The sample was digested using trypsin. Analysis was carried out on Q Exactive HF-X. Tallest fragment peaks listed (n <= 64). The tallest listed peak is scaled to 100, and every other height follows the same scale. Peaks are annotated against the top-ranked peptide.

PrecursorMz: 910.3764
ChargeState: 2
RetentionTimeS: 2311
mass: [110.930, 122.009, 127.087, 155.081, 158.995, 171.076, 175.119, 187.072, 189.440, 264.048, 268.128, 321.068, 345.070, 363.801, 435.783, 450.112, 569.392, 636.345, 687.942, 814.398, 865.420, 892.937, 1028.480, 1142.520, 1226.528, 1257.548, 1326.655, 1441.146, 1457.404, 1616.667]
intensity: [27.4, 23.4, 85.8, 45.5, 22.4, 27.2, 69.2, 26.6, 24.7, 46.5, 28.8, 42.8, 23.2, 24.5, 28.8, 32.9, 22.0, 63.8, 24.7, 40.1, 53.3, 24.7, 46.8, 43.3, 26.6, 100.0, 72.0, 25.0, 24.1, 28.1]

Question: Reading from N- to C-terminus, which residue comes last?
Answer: It is arginine (R).

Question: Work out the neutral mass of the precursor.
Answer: 1818.738 Da, the result of (m/z minus 1.00728) times 2.

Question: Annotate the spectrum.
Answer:
122.009  a1
175.119  y1
187.072  int GE
264.048  b2
321.068  b3
450.112  b4
636.345  y5
865.420  y7
1028.480  y8
1142.520  y9
1257.548  y10

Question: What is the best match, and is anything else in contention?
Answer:
1) C[Methylthio]NGEIDNYNDAYQVR	99%